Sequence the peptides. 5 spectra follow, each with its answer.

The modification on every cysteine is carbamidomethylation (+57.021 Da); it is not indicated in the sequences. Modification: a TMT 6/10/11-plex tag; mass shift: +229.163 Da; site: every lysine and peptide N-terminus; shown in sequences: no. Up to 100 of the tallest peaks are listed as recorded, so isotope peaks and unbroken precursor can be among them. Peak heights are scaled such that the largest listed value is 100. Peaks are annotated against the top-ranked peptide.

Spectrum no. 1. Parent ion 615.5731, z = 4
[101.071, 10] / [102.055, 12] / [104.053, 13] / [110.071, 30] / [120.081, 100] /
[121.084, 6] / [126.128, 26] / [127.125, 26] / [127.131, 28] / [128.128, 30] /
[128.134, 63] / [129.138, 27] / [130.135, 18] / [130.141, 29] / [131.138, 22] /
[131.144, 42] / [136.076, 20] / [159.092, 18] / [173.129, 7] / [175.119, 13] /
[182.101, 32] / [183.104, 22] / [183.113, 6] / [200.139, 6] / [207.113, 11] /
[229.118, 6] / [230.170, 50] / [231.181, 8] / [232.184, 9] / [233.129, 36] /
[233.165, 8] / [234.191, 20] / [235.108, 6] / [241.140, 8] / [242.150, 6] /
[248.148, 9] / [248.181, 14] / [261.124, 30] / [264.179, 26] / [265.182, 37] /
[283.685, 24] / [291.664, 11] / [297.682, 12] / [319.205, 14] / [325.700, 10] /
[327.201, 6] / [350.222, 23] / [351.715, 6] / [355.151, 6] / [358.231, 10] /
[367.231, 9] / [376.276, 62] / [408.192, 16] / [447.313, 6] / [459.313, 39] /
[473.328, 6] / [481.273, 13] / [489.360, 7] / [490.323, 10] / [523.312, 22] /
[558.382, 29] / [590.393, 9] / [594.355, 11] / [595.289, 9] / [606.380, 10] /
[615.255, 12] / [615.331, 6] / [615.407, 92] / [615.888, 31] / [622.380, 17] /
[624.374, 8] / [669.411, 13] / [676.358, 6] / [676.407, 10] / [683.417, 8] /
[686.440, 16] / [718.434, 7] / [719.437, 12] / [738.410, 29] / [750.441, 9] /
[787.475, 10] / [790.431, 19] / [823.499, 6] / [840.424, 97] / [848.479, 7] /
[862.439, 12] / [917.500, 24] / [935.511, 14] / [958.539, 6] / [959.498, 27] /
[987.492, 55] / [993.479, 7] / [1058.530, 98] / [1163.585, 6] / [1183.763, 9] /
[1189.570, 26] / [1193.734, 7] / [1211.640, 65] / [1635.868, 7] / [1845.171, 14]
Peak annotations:
y1: 376.276
y2: 523.312
y3: 622.380
y4: 750.441
b1: 367.231
b2: 481.273
b2^2: 241.140
b3: 594.355
b3^2: 297.682
b5: 840.424
b6: 987.492
b7: 1058.530
b8: 1189.570
b8^2: 595.289
y2-CH4SO: 459.313
y3-CH4SO: 558.382
y4-CH4SO: 686.440
a6: 959.498
internal PYF: 408.192
imm(Q): 101.071
imm(M): 104.053
imm(H): 110.071
imm(F): 120.081
imm(Y): 136.076
intact tag: 230.170
reporter: 126.128
reporter: 127.125
reporter: 127.131
reporter: 128.128
reporter: 128.134
reporter: 129.138
reporter: 130.135
reporter: 130.141
reporter: 131.138
reporter: 131.144
imm(F) M+1: 121.084
Possible peptides: {"HNIMDFAMPYFIQVM[Oxidation]K": "99%"}
PTMs: oxidation on M15 | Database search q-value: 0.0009

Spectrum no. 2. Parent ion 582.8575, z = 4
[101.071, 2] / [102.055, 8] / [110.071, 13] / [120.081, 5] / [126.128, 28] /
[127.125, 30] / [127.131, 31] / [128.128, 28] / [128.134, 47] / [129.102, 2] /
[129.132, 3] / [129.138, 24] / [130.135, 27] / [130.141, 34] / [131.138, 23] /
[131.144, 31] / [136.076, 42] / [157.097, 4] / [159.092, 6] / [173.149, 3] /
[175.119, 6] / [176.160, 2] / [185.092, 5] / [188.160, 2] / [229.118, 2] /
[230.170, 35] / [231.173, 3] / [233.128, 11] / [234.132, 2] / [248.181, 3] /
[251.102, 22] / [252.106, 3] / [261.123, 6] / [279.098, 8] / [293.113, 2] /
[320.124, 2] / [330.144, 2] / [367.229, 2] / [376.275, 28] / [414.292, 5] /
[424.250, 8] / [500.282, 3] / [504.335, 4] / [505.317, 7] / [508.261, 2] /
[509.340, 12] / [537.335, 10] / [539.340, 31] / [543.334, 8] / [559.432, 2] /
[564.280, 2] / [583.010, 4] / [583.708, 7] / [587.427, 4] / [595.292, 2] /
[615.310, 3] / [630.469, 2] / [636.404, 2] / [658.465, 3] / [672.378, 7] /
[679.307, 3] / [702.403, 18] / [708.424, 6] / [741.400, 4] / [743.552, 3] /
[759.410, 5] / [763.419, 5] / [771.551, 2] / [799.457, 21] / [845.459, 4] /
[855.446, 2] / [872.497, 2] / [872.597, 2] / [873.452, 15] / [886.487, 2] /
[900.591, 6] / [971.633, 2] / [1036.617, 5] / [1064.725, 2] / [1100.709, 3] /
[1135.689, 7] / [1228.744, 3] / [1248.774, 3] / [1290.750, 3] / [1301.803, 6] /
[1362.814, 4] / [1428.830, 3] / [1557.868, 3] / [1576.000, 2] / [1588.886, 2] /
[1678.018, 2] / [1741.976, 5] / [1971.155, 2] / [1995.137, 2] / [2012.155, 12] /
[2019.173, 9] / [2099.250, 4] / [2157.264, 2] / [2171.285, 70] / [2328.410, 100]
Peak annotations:
y1: 376.275
y2: 504.335
y4: 708.424
y6: 1228.744
y8: 1428.830
y9: 1557.868
y11: 1741.976
b1: 587.427
b2: 658.465
b3: 771.551
b4: 900.591
b5: 971.633
b9: 1678.018
a1: 559.432
a2: 630.469
a3: 743.552
a4: 872.597
prec: 2328.410
imm(Q): 101.071
imm(E): 102.055
imm(F): 120.081
imm(Y): 136.076
intact tag: 230.170
reporter: 126.128
reporter: 127.125
reporter: 127.131
reporter: 128.128
reporter: 128.134
reporter: 129.132
reporter: 129.138
reporter: 130.135
reporter: 130.141
reporter: 131.138
reporter: 131.144
intact tag M+1: 231.173
Possible peptides: {"KALEAEKYGFQK": "99%"}
PTMs: only the fixed ones | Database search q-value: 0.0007

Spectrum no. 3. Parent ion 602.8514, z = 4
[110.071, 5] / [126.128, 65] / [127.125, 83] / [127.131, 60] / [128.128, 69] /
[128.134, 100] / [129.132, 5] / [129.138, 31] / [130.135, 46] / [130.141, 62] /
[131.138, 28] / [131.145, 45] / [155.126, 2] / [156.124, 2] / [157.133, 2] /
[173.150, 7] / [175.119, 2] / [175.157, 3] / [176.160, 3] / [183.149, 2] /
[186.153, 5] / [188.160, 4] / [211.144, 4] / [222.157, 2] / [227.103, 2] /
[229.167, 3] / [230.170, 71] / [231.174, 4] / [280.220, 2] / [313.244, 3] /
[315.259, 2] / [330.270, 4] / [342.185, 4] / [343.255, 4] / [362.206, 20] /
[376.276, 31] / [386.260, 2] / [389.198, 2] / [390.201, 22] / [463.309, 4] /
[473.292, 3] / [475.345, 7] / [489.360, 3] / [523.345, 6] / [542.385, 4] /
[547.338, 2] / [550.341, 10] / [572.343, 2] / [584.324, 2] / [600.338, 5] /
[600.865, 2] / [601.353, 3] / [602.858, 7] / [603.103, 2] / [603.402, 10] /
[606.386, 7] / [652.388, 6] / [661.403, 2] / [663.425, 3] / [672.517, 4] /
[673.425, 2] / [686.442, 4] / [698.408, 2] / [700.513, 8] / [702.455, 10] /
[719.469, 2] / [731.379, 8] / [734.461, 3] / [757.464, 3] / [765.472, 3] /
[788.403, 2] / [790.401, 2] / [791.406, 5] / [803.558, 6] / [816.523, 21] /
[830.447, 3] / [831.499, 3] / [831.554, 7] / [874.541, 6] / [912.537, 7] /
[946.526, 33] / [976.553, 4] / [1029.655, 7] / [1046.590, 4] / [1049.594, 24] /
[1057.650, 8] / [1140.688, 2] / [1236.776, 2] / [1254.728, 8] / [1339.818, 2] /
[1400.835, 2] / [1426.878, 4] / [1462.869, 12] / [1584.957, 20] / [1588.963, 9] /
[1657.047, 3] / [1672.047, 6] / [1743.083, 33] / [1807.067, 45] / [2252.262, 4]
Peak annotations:
y1: 376.276
y2: 523.345
y3: 652.388
y4: 765.472
y6: 1236.776
y8: 1462.869
b2: 702.455
b3: 831.499
b4: 946.526
intact tag: 230.170
reporter: 126.128
reporter: 127.125
reporter: 127.131
reporter: 128.128
reporter: 128.134
reporter: 129.132
reporter: 129.138
reporter: 130.135
reporter: 130.141
reporter: 131.138
reporter: 131.145
intact tag M+1: 231.174
Possible peptides: {"KDEDPENKIEFK": "99%"}
PTMs: only the fixed ones | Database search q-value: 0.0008

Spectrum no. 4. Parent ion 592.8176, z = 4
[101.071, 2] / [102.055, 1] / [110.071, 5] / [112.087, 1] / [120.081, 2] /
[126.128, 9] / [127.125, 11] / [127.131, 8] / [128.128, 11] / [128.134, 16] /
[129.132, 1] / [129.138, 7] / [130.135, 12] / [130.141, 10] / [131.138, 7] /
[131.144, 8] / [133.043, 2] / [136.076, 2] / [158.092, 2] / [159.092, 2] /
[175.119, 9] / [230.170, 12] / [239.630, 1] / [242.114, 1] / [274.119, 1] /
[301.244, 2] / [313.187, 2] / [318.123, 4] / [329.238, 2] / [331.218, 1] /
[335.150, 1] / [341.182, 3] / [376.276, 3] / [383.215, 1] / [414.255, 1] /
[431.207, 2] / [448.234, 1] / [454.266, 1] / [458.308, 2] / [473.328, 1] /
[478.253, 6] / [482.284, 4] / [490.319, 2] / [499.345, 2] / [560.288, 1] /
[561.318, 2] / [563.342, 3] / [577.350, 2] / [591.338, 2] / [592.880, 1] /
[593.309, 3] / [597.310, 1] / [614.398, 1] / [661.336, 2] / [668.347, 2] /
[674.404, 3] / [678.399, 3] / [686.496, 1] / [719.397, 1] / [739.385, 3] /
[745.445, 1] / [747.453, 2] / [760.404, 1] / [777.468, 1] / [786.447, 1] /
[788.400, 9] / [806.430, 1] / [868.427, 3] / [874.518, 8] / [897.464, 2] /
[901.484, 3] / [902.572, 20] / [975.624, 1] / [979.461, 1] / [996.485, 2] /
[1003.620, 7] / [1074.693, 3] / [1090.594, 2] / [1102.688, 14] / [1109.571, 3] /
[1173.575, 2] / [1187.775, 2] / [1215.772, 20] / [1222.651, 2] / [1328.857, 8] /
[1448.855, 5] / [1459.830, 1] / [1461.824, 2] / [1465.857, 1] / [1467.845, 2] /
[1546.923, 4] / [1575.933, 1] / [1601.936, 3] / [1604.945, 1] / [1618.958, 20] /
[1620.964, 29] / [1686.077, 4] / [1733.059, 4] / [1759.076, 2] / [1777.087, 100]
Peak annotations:
y1: 175.119
y3: 383.215
y4: 482.284
y5: 597.310
y6: 668.347
y7: 739.385
y8: 868.427
y9: 996.485
y10: 1109.571
y11: 1222.651
b1: 331.218
b2: 478.253
b4: 719.397
b5: 806.430
y1-NH3: 158.092
y9-NH3: 979.461
b2-CH4SO: 414.255
a3: 563.342
imm(Q): 101.071
imm(E): 102.055
imm(H): 110.071
imm(R-NH3): 112.087
intact tag: 230.170
reporter: 126.128
reporter: 127.125
reporter: 127.131
reporter: 128.128
reporter: 128.134
reporter: 129.132
reporter: 129.138
reporter: 130.135
reporter: 130.141
reporter: 131.138
reporter: 131.144
Possible peptides: {"TM[Oxidation]IQSPSGVILQEAADVHAR": "90%"}
PTMs: oxidation on M2 | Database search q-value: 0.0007

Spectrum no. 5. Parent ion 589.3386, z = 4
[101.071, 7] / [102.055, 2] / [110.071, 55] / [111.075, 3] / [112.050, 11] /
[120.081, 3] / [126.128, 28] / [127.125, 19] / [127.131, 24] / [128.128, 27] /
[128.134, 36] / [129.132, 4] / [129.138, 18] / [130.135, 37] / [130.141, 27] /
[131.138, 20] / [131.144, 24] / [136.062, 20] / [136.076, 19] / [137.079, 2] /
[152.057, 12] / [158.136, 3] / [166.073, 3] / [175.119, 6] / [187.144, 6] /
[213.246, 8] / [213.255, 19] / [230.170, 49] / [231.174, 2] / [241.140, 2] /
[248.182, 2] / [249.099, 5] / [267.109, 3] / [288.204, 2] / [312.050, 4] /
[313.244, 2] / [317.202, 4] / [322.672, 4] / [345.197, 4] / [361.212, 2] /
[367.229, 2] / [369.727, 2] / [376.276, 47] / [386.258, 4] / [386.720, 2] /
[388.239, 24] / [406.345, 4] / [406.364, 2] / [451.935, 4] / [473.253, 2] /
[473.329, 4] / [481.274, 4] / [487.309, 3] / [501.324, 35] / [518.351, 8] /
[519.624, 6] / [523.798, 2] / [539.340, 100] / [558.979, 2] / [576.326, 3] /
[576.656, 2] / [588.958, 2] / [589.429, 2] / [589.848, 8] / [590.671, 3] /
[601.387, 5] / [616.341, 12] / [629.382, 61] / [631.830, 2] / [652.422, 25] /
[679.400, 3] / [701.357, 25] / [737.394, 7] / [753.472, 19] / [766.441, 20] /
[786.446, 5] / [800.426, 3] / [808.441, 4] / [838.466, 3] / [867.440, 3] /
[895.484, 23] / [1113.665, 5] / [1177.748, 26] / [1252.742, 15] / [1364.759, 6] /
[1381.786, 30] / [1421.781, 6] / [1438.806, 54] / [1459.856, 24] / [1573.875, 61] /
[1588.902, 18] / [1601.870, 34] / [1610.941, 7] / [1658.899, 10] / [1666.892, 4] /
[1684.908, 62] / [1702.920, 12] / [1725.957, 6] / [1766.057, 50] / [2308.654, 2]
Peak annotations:
y1: 376.276
y2: 539.340
y3: 652.422
y4: 753.472
y8: 1459.856
y9: 1588.902
y10: 1725.957
b1: 317.202
b2: 388.239
b3: 501.324
b4: 629.382
b5: 766.441
b6: 895.484
b7: 1252.742
b8: 1381.786
b9: 1438.806
b10: 1601.870
b11: 1702.920
y9-NH3^2: 786.446
b8-NH3: 1364.759
b9-NH3: 1421.781
b11-H2O: 1684.908
a3: 473.329
a4: 601.387
a10: 1573.875
internal HE-H2O: 249.099
internal HE: 267.109
internal EK: 487.309
imm(Q): 101.071
imm(E): 102.055
imm(H): 110.071
imm(Y): 136.076
intact tag: 230.170
reporter: 126.128
reporter: 127.125
reporter: 127.131
reporter: 128.128
reporter: 128.134
reporter: 129.132
reporter: 129.138
reporter: 130.135
reporter: 130.141
reporter: 131.138
reporter: 131.144
imm(H) M+1: 111.075
imm(Y) M+1: 137.079
intact tag M+1: 231.174
Possible peptides: {"SALQHEKEGYTIYK": "99%"}
PTMs: only the fixed ones | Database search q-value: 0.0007

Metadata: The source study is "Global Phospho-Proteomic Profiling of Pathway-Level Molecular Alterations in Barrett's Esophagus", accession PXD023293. Derived from Homo sapiens. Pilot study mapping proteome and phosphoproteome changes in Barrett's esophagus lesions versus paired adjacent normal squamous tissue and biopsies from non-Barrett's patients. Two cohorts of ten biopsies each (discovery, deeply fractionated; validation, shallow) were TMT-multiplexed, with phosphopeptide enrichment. Digestion protease: trypsin. The measurements were made on Q Exactive HF-X. These are deconvoluted peaks, so an ion of higher charge, the precursor included, can appear at its 1+ m/z.